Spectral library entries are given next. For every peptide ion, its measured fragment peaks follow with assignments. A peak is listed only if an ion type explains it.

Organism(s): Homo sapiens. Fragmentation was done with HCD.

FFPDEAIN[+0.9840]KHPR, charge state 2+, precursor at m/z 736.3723
110.072	28	H immonium
120.081	23	F immonium
175.119	9	y1
213.088	13	int(PD)
267.150	37	a2
272.173	17	y2
295.144	10	b2
342.131	11	int(PDE)
409.232	14	y3
413.168	14	int(PDEA)
483.263	10	y8^2
537.328	28	y4
589.304	100	y10^2
641.279	7	int(PDEAIN[+0.9840])
652.356	24	y5
662.831	8	y11^2
765.434	12	y6
836.485	12	y7
965.514	8	y8
1080.535	7	y9
1177.601	42	y10
Confidence in the match: very high, 99%